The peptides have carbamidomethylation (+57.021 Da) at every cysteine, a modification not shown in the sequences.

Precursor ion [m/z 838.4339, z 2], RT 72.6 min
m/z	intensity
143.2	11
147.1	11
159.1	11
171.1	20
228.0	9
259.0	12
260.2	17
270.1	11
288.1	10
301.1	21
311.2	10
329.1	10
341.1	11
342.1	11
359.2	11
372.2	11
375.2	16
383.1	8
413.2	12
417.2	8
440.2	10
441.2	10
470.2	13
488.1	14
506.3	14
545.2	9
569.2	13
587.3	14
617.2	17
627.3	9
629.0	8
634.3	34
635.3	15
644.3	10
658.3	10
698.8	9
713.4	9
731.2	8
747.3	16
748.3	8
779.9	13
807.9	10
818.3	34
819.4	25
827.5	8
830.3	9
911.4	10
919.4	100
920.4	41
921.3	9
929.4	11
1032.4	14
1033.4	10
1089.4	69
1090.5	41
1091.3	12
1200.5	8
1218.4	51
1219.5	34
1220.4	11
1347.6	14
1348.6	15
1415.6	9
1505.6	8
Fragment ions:
147.1 → y1
260.2 → y2
375.2 → y3
506.3 → y4
634.3 → y5
747.3 → y6
818.3 → y7
919.4 → y8
1032.4 → y9
1089.4 → y10
545.2 → y10++
1218.4 → y11
1347.6 → y12
1505.6 → y14
171.1 → b2
228.0 → b3
329.1 → b4
587.3 → b6
644.3 → b7
929.4 → b10
617.2 → y5-NH3
1200.5 → y11-H2O
311.2 → b4-H2O
440.2 → b5-H2O
569.2 → b6-H2O
911.4 → b10-H2O
143.2 → a2
301.1 → a4
635.3 → y5 13C
748.3 → y6 13C
920.4 → y8 13C
1033.4 → y9 13C
1090.5 → y10 13C
1219.5 → y11 13C
Peptide call: VAGTEEGITAIQMDIK, probability 0.99
Modifications: none | Elemental formula: C71H122N18O26S | Theoretical neutral mass: 1674.8498 Da | Precursor error: +2.0 ppm | Intensity explained: 69% | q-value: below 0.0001 | Source protein: Polyribonucleotide nucleotidyltransferase (pnp, D6GRX8) | Protein's organism: Filifactor alocis

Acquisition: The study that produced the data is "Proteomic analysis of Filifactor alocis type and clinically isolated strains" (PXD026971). The material is from Filifactor alocis. Experimental condition: material: cells; medium: fastidious anaerobe agar; time: 3 days; extract: tryptic digest (PreOmics iST). The protease used was trypsin. For these measurements the instrument was Orbitrap Fusion and fragmentation was done by HCD. Fragments were measured at unit resolution, so match them within 0.5 m/z.